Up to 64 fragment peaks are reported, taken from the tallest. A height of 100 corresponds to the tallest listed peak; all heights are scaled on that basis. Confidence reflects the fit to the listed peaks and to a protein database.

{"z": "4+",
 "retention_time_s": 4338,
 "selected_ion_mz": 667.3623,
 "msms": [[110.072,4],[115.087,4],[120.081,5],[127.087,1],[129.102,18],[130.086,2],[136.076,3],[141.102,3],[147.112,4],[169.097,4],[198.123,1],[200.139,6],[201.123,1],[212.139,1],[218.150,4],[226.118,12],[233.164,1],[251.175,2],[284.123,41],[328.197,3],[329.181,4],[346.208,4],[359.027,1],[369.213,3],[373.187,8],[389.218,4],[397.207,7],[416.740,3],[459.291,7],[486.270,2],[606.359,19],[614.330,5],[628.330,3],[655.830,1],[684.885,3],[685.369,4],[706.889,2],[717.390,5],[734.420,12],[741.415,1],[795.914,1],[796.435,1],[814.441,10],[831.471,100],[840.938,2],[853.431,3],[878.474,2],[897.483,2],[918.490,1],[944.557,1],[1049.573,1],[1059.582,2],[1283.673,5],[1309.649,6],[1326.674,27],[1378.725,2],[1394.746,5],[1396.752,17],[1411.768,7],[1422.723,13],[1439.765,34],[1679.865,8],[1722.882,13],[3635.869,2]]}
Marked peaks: 110.072 = Imm-H | 120.081 = b3-H2O++ | 129.102 = y1-H2O+ | 130.086 = y1-NH3+ | 136.076 = Imm-Y | 141.102 = int. PA-CO | 147.112 = y1+ | 169.097 = int. PA | 198.123 = int. PQ-CO | 200.139 = b2+ | 201.123 = y2-NH3+ | 218.150 = y2+ | 226.118 = int. PQ | 284.123 = int. PAD | 328.197 = y3-H2O+ | 329.181 = y3-NH3+ | 346.208 = y3+ | 373.187 = int. PQF | 389.218 = int. QFI | 397.207 = int. LPAD | 459.291 = y4+ | 486.270 = int. LPQF | 606.359 = y5+ | 614.330 = int. PQFIQ | 628.330 = b6+ | 685.369 = int. PQFIQA | 717.390 = y6-NH3+ | 734.420 = y6+ | 741.415 = b7+ | 795.914 = b14-NH3++ | 814.441 = y7-NH3+ | 831.471 = y7+ | 853.431 = b15-NH3++ | 878.474 = b8+ | 918.490 = b16++ | 944.557 = y8+ | 1049.573 = b9+ | 1059.582 = y9+ | 1309.649 = b11-NH3+ | 1326.674 = b11+ | 1411.768 = a12+ | 1439.765 = b12+ | 1722.882 = b15+
Possible identities:
- AKGEEILHK[+43.0058]YNLPADLPQFIQAK (confidence 90%)
Chemical formula: C122H192N32O35 | Explained intensity: 83% | Bond coverage: 16 of 22 | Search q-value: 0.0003 | Organism: Mus musculus | Neutral mass: 2665.420 Da | Order not fixed by the main ion series: A1-K2, G3-I6, Y10-N11, P13-A14

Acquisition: Taxon: Mus musculus. Sample details: genotype: PABPN1 knockdown (shRNA); extract: acetyl-lysine peptide enrichment. Proteolytic enzyme: trypsin. The instrument in this experiment was Q Exactive.